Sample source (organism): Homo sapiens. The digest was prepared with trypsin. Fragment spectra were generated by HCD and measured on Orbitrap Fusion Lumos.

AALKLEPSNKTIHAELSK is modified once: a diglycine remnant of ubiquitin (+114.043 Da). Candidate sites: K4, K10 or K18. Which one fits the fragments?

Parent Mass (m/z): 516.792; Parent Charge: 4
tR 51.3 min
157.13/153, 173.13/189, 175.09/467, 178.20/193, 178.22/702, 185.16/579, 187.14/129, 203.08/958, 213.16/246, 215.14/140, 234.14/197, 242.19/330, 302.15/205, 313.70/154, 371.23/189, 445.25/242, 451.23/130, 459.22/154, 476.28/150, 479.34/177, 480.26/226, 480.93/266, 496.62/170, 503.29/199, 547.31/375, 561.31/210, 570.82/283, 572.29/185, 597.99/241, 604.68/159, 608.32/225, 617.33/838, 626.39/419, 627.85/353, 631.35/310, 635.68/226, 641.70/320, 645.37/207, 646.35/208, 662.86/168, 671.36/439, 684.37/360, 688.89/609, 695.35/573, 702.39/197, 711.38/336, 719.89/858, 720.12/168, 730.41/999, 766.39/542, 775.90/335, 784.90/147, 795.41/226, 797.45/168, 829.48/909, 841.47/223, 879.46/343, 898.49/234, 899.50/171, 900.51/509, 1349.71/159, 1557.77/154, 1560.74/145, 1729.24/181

AALKLEPSNK(gg)TIHAELSK, modified at K10. The assignment to K10 agrees with b6 at 626.39, y11++ at 671.36 and y12++ at 719.89, while the assignment to K4 does not. The fragment evidence, y5 at 547.31, y6 at 684.37 and y8 at 898.49, agrees with K10 but not with K18.

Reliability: 99%
Identified fragments: 719.89 y12++, 671.36 y11++, 626.39 b6, 547.31 y5, 684.37 y6, 627.85 y10++, 711.38 y12-NH3++, 775.90 y13-NH3++, 570.82 y9++, 898.49 y8, 480.26 y12+++, 234.14 y2, 371.23 int. KLE, 479.34 b5-H2O, 797.45 y7, 313.70 b6++, 476.28 y4